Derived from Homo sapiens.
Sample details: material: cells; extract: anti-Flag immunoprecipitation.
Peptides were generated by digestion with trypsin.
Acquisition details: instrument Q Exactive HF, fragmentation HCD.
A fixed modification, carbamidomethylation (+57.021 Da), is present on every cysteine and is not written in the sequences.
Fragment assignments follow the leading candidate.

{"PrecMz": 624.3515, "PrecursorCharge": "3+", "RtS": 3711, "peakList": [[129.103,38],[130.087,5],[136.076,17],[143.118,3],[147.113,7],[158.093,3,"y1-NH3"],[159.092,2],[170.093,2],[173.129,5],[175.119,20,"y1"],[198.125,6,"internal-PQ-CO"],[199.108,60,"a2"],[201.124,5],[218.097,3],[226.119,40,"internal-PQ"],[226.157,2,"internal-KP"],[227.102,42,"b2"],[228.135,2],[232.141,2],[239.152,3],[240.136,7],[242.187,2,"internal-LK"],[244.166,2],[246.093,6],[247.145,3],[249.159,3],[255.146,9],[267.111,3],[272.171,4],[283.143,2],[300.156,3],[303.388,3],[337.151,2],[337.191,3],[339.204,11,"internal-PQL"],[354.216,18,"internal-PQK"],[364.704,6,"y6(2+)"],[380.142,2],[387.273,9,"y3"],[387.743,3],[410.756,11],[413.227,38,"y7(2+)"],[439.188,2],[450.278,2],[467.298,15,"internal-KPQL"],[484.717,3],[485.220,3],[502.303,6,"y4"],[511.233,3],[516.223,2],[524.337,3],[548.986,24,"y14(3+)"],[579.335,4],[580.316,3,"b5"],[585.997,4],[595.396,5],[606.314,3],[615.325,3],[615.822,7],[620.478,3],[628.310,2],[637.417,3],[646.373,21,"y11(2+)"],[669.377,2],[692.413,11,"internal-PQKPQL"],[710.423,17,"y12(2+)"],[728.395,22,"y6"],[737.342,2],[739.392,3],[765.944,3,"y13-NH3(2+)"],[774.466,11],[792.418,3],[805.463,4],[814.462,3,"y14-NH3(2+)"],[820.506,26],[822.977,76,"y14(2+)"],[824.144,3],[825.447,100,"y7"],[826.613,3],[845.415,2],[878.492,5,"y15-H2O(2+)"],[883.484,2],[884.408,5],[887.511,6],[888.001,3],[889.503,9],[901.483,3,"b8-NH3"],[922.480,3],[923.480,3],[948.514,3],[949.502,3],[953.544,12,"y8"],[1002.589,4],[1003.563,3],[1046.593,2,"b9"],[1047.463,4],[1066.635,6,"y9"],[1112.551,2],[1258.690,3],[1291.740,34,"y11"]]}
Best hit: PEPQKPQLKPPEDIVR
Estimated probability: 0.99
Molecular formula: C84H139N23O25
Monoisotopic mass: 1870.0312 Da
Precursor error: +0.8 ppm
Intensity explained: 65%
Bond coverage: 10 of 15
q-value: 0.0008
Protein's organism: Homo sapiens
Neutral mass: 1870.033 Da
Residues whose order the peaks leave open: P1-E2, P3-Q4, P6-Q7, P11-E12, I14-V15